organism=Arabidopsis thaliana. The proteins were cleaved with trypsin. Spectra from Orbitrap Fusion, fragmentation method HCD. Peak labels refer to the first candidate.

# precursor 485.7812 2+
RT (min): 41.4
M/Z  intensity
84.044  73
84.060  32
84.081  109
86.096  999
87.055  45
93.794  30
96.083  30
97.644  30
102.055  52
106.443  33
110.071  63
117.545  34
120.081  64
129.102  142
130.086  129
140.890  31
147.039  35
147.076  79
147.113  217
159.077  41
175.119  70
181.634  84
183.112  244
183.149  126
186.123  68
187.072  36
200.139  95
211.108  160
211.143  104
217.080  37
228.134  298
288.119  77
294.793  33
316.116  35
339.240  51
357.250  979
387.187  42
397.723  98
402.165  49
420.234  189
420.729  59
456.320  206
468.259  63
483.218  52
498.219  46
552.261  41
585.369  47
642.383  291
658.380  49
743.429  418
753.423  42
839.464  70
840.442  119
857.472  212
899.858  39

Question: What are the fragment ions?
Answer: y1 (147.113) | y3 (357.250) | y4 (456.320) | y6 (642.383) | y7 (743.429) | y8 (857.472) | b2 (228.134) | y1-H2O (129.102) | y1-NH3 (130.086) | y3-H2O (339.240) | y8-H2O (839.464) | y8-NH3 (840.442) | y8-H2O²⁺ (420.234) | y8-NH3²⁺ (420.729) | b2-NH3 (211.108) | b5-NH3 (498.219) | a2 (200.139) | internal TG (159.077) | internal PI-CO (183.149) | internal GE (187.072) | internal PI (211.143) | internal TGE (288.119) | internal TGEV (387.187) | internal NTGE (402.165) | immonium E-H2O (84.044) | immonium K-NH3 (84.081) | immonium L/I (86.096) | immonium N (87.055) | immonium E (102.055)

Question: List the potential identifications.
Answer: LNTGEVPIK
Reliability: confident, 99%

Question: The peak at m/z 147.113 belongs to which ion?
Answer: The peak at m/z 147.113 is y1: the last residue (K), charge 1+.

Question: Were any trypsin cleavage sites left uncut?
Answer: No, none.

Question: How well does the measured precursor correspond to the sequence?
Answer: Theoretical m/z 485.7820; mass error -1.7 ppm.